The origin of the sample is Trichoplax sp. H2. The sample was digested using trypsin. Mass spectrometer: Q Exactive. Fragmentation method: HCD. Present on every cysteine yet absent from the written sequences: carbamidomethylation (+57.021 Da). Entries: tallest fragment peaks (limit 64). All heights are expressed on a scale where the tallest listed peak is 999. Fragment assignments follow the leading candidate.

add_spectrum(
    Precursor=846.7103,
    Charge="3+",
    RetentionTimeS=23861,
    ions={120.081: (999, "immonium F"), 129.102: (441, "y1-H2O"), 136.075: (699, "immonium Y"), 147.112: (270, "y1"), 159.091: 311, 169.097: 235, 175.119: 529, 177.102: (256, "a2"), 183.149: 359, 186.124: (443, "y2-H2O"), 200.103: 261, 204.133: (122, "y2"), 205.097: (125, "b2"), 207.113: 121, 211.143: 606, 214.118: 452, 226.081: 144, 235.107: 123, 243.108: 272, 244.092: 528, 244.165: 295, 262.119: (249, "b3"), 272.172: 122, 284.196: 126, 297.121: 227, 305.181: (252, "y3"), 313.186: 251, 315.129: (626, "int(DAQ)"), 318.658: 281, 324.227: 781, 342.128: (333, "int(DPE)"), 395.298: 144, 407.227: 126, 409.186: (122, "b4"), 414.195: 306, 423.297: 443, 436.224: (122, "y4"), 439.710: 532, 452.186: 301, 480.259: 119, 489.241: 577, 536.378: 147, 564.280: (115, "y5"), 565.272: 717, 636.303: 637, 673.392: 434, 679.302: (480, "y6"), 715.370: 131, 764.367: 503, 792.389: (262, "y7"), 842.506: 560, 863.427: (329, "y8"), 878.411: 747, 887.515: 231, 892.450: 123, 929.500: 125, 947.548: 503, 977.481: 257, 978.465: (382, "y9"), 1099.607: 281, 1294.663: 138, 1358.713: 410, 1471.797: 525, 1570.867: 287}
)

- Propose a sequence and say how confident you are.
  GFGFVSFYDPEDAQDAIDQMTGK
Estimated confidence: secure, 99%

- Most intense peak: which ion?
  What appears at m/z 120.081 is immonium F, namely the immonium ion of phenylalanine.

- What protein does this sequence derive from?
  RRM domain-containing protein (TRIADDRAFT_51418, B3RIY8, Trichoplax adhaerens), residues 56 to 78.